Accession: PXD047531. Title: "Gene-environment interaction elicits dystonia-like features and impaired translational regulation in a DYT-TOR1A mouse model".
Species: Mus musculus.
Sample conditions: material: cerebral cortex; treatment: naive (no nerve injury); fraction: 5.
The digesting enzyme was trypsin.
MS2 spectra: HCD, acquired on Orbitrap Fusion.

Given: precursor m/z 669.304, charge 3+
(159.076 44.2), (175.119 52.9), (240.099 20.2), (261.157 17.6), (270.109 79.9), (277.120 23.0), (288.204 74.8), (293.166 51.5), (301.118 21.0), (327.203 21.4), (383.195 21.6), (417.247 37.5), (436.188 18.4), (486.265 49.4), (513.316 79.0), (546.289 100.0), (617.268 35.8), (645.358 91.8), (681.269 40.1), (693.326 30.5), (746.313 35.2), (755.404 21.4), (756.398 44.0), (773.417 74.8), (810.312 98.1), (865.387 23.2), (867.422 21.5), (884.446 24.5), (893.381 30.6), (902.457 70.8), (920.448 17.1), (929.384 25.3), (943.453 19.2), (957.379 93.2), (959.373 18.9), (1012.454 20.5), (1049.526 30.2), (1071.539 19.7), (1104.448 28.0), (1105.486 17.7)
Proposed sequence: DRFM(ox)DEFFEQVEEIR - near certain
Intensity explained: 63%
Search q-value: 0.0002
Order taken from the database: D1-D5
Peak assignments:
(159.076 44.2) (n/a), (175.119 52.9) (y1), (240.099 20.2) (n/a), (261.157 17.6) (n/a), (270.109 79.9) (n/a), (277.120 23.0) (int(EF)), (288.204 74.8) (y2), (293.166 51.5) (n/a), (301.118 21.0) (n/a), (327.203 21.4) (n/a), (383.195 21.6) (n/a), (417.247 37.5) (y3), (436.188 18.4) (n/a), (486.265 49.4) (n/a), (513.316 79.0) (n/a), (546.289 100.0) (y4), (617.268 35.8) (b5-CH4SO), (645.358 91.8) (y5), (681.269 40.1) (b5), (693.326 30.5) (n/a), (746.313 35.2) (b6-CH4SO), (755.404 21.4) (y6-H2O), (756.398 44.0) (y6-NH3), (773.417 74.8) (y6), (810.312 98.1) (b6), (865.387 23.2) (n/a), (867.422 21.5) (n/a), (884.446 24.5) (y7-H2O), (893.381 30.6) (b7-CH4SO), (902.457 70.8) (y7), (920.448 17.1) (n/a), (929.384 25.3) (a7), (943.453 19.2) (n/a), (957.379 93.2) (b7), (959.373 18.9) (n/a), (1012.454 20.5) (n/a), (1049.526 30.2) (y8), (1071.539 19.7) (n/a), (1104.448 28.0) (b8), (1105.486 17.7) (n/a)